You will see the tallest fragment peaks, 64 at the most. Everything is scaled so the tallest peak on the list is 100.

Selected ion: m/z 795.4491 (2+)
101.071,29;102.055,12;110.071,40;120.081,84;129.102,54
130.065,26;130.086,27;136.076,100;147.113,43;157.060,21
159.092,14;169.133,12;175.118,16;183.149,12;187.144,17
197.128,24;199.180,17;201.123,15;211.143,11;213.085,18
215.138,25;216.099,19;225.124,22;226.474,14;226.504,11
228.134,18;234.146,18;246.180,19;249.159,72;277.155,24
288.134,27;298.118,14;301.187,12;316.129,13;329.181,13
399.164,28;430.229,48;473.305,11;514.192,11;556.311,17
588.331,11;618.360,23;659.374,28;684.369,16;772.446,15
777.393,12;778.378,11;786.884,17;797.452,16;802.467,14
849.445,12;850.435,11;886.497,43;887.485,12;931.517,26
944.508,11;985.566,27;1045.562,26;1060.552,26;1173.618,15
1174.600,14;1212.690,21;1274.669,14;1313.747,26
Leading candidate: YLTGGLVNLADNLVK [99%]
Calculated monoisotopic mass: 1588.8825 Da | Bonds covered: 10 of 14 | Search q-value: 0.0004 | Source protein: ATP-dependent RNA helicase MAK5 (MAK5, P38112) | Species: Saccharomyces cerevisiae
Fragment matches:
y1-H2O: 129.102
y1-NH3: 130.086
Imm-Y: 136.076
y1: 147.113
TGG internal: 216.099
GGL internal: 228.134
y2: 246.180
a2: 249.159
b2: 277.155
LTGG internal: 329.181
y4: 473.305
y5: 588.331
y6: 659.374
y7: 772.446
y8: 886.497
b9: 931.517
y9: 985.566
y12: 1212.690
y13: 1313.747

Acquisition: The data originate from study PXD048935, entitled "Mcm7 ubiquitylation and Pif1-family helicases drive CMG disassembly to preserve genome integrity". The sample was taken from Saccharomyces cerevisiae. Recorded for this sample: strain: W303 background; material: cell extract immunoprecipitate; time: mid S-phase; extract: IgG immunoprecipitation, gel lane cut into 40 slices. Proteins were cut into peptides with trypsin. Mass spectrometer used: Orbitrap Exploris 480.